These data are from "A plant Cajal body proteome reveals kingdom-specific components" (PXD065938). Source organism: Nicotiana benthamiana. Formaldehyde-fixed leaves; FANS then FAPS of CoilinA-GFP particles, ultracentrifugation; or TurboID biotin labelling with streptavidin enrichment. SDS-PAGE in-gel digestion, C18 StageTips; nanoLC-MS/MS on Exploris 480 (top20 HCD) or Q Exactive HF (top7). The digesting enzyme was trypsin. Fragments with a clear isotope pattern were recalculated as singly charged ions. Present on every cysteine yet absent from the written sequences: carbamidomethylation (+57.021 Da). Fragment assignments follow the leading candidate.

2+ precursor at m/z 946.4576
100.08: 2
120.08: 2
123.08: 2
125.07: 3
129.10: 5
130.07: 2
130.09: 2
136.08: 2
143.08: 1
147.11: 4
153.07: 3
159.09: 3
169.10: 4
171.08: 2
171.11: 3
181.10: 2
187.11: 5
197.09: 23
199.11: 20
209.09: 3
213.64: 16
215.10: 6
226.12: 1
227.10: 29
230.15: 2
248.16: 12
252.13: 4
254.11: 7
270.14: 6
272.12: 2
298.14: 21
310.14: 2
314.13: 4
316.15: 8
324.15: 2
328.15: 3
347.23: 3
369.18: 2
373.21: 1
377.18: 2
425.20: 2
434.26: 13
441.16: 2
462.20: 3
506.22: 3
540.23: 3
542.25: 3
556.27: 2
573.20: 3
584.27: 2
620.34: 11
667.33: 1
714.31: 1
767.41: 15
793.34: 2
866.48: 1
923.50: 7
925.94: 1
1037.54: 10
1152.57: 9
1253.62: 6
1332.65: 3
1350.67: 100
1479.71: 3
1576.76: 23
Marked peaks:
- y12, 1350.67
- int(PE), 227.10
- b2-18, 197.09
- y14, 1576.76
- b3-18, 298.14
- int(TP), 199.11
- y6, 767.41
- y4, 434.26
- y2, 248.16
- y5, 620.34
- y9, 1037.54
- y10, 1152.57
- b3, 316.15
- y8, 923.50
- b2, 215.10
- y11, 1253.62
- a2, 187.11
- y1-18, 129.10
- y1, 147.11
- int(PTD), 314.13
- int(TPE), 328.15
- int(PEPTD), 540.23
- int(PE-18), 209.09
- y13, 1479.71
- int(TP-28), 171.11
- W immonium, 159.09
- y3, 347.23
- y12-18, 1332.65
- b5, 542.25
- int(TP-18), 181.10
- y1-17, 130.09
- int(TPEP), 425.20
- y2-18, 230.15
- F immonium, 120.08
- int(PTDNGV), 584.27
- int(TPE-18), 310.14
- int(PEP), 324.15
- a1, 100.08
- y12-17^2, 667.33
- y7, 866.48
Plausible peptides: {"[Delta:H(2)C(2)]-TSTPEPTDNGVFWSVTK": "85%"}
PTMs: an acetaldehyde adduct on the N-terminus
Theoretical neutral mass: 1890.9000 Da
Error: +0.4 ppm
Share of listed intensity explained: 83%
Backbone bonds with an ion: 15 of 16
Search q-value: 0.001
Neutral mass: 1890.901 Da
Order not fixed by the main ion series: T1-S2